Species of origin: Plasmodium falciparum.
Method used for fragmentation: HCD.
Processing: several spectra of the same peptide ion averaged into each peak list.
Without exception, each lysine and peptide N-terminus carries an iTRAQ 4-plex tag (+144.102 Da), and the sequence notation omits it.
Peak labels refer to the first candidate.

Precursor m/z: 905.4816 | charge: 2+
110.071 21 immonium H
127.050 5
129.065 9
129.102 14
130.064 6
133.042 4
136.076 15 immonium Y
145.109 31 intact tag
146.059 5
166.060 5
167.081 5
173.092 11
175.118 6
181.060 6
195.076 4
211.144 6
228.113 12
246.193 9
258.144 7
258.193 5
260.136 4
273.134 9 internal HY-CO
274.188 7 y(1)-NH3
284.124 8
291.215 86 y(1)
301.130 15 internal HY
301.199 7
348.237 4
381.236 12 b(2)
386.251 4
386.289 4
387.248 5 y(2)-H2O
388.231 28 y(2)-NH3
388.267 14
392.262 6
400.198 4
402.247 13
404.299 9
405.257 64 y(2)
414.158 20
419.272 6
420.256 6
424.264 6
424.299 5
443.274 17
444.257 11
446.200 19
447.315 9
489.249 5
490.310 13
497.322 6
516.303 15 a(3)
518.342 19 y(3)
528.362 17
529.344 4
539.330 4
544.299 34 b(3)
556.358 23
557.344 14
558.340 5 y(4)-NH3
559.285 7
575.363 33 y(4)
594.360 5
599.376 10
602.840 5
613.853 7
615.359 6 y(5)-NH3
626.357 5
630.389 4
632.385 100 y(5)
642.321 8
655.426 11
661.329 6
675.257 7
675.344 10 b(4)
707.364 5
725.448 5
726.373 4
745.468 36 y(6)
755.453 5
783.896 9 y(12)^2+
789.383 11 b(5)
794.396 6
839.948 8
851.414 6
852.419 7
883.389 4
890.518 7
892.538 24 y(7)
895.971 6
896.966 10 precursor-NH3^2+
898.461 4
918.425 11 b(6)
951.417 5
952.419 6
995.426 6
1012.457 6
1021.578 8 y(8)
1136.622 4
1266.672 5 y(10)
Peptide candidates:
1. VHYMNEFLGGINK (0.99)
Formula: C77[13C]6H128N20[15N]2O21S | Monoisotopic mass: 1808.9487 Da | Explained intensity: 53% | Bond coverage: 12 of 12